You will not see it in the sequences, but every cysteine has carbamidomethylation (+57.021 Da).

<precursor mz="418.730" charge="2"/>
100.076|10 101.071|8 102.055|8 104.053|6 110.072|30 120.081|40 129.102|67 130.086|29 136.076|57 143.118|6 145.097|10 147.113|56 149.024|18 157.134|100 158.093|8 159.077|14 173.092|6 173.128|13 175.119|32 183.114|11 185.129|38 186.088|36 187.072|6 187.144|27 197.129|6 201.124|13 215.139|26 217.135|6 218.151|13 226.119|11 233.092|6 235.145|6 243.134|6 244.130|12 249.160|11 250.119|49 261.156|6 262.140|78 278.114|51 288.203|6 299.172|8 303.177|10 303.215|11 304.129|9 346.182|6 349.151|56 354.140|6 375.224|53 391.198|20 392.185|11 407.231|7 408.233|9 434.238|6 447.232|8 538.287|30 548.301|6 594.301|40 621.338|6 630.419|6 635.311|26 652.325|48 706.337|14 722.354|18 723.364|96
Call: LANYIDK (0.70); LANYLDK (0.25)
Observed mass: 835.445 Da
Fragment ions under the best match:
- y1 +K, 147.11
- y2 +D, 262.14
- y3 +I, 375.22
- y4 +Y, 538.29
- y5 +N, 652.33
- y6 +A, 723.36
- b2 +LA, 185.13
- b3 +N, 299.17
- y1-18, 129.10
- y1-17, 130.09
- y2-18, 244.13
- y6-17, 706.34
- a2, 157.13
- internal AN-28, 158.09
- internal AN, 186.09
- internal NY-28, 250.12
- internal NY, 278.11
- internal ANY, 349.15
- internal NYI, 391.20
- internal YID, 392.19
- immonium Y, 136.08

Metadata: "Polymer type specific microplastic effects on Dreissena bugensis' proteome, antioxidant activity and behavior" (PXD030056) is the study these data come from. Sample organism: Dreissena rostriformis bugensis. Sample details: material: digestive gland. Digestion of the proteins employed trypsin. Acquisition instrument: Q Exactive HF-X.